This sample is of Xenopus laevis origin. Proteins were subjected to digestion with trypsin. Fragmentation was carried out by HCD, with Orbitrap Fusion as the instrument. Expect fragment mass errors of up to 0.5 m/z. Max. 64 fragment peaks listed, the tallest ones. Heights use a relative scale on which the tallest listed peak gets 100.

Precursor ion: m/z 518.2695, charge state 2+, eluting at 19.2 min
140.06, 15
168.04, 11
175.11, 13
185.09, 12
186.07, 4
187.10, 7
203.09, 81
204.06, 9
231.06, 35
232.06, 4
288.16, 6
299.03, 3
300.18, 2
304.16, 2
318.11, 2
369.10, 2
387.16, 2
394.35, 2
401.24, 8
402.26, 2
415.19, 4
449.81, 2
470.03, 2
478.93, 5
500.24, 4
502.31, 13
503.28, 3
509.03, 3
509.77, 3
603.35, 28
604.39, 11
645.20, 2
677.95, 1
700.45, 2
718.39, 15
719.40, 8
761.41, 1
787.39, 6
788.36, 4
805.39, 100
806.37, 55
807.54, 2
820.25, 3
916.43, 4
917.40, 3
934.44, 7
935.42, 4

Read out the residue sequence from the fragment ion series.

The neutral mass is 1034.524 Da for the 2+ precursor at m/z 518.2695.

y series, read from the C-terminus, beginning at water plus a proton (19.018):
y1 175.11: +156.09 = R
y2 288.16: +113.05 = L/I
y3 401.24: +113.08 = L/I
y4 502.31: +101.07 = T
y5 603.35: +101.04 = T
y6 718.39: +115.04 = D
y7 805.39: +87.00 = S
y8 934.44: +129.05 = E
Going from the last y ion to the whole peptide (MH+): 101.09 = T

b ions: N-terminus first, starting mass one proton (1.007):
b2 231.06: +230.05 = a mass that would fit D + D, or E + T, or M + V
b3 318.11: +87.05 = S

Matched peptide: TESDTTLIR. Calculated mass: 1034.524 Da. Caveat: nothing in these steps tells L from I.

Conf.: 0.99
Ion assignments:
m/z 175.11: y1+
m/z 203.09: a2+
m/z 231.06: b2+
m/z 288.16: y2+
m/z 318.11: b3+
m/z 401.24: y3+
m/z 402.26: y3+ isotope
m/z 415.19: b4-H2O+
m/z 502.31: y4+
m/z 503.28: y4+ isotope
m/z 603.35: y5+
m/z 604.39: y5+ isotope
m/z 718.39: y6+
m/z 719.40: y6+ isotope
m/z 787.39: y7-H2O+
m/z 805.39: y7+
m/z 806.37: y7+ isotope
m/z 916.43: y8-H2O+
m/z 934.44: y8+
m/z 935.42: y8+ isotope